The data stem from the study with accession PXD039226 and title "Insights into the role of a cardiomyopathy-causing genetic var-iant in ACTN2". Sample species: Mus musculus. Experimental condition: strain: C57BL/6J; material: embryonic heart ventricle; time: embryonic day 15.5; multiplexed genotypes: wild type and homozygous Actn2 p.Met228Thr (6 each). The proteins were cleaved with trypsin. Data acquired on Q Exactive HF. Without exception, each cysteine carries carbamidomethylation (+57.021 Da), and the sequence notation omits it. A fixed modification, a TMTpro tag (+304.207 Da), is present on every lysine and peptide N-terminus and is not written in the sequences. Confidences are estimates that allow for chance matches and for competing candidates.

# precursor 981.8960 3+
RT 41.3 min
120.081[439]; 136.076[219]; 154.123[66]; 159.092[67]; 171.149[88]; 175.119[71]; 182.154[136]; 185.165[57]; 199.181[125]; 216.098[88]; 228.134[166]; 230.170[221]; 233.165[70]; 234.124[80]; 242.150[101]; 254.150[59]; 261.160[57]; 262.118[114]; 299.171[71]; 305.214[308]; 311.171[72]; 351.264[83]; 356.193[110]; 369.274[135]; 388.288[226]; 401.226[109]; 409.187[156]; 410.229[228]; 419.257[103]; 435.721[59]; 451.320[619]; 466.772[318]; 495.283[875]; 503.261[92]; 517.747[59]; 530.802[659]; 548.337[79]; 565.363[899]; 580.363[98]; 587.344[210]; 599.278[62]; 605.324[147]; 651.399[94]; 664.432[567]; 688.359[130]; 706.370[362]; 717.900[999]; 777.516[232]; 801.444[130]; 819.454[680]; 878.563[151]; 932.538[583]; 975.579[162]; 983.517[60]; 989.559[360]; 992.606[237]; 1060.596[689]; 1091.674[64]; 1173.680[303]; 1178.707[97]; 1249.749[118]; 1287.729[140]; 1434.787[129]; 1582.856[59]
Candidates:
  NGETLLGAINFFIASVNTLVNK: 0.99
PTMs: only the fixed ones
Monoisotopic mass: 2942.6726 Da
Intensity explained: 61%
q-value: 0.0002
Ion assignments:
120.081[439] "imm. F"; 136.076[219] "none"; 154.123[66] "none"; 159.092[67] "none"; 171.149[88] "none"; 175.119[71] "none"; 182.154[136] "none"; 185.165[57] "none"; 199.181[125] "none"; 216.098[88] "internal NT"; 228.134[166] "internal IN"; 230.170[221] "none"; 233.165[70] "internal FI-28"; 234.124[80] "internal NF-28"; 242.150[101] "internal LGA"; 254.150[59] "none"; 261.160[57] "internal FI"; 262.118[114] "internal NF"; 299.171[71] "internal AIN"; 305.214[308] "whole tag"; 311.171[72] "none"; 351.264[83] "none"; 356.193[110] "internal GAIN"; 369.274[135] "none"; 388.288[226] "none"; 401.226[109] "none"; 409.187[156] "internal NFF"; 410.229[228] "none"; 419.257[103] "b1"; 435.721[59] "none"; 451.320[619] "y1"; 466.772[318] "none"; 495.283[875] "none"; 503.261[92] "none"; 517.747[59] "none"; 530.802[659] "none"; 548.337[79] "y2-17"; 565.363[899] "y2"; 580.363[98] "none"; 587.344[210] "none"; 599.278[62] "none"; 605.324[147] "b3"; 651.399[94] "none"; 664.432[567] "y3"; 688.359[130] "b4-18"; 706.370[362] "b4"; 717.900[999] "none"; 777.516[232] "y4"; 801.444[130] "b5-18"; 819.454[680] "b5"; 878.563[151] "y5"; 932.538[583] "b6"; 975.579[162] "y6-17"; 983.517[60] "none"; 989.559[360] "b7"; 992.606[237] "y6"; 1060.596[689] "b8"; 1091.674[64] "y7"; 1173.680[303] "b9"; 1178.707[97] "y8"; 1249.749[118] "y9"; 1287.729[140] "b10"; 1434.787[129] "b11"; 1582.856[59] "none"